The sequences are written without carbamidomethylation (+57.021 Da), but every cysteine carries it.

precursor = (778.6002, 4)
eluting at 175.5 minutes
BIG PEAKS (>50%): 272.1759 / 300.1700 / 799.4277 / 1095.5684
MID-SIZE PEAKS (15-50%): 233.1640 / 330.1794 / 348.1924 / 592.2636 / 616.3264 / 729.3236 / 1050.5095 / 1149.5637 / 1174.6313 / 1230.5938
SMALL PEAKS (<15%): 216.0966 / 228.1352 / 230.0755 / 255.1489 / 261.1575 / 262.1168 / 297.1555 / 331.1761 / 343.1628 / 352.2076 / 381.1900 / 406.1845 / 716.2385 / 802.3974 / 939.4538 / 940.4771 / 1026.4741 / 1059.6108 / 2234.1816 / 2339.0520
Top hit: LWLDNTENDLNQGDDHGFSPLHWACR picked at isotope +1 - 80%
Precursor neutral mass: 3110.372 Da (M+1 peak)
Fragment ions: 272.18 a2, 300.17 b2, 592.26 y4, 729.32 y5, 1230.59 y10, 939.45 y7, 343.16 int. LDN, 406.18 y3

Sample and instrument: Sample origin: Homo sapiens. Sample conditions: material: colon mucosa biopsy; clinical group: rheumatoid arthritis, gastrointestinal healthy; method: label-free LC-MS/MS, Q Exactive Plus, positive DDA. Digestion was done with trypsin. For these spectra the fragmentation method was HCD.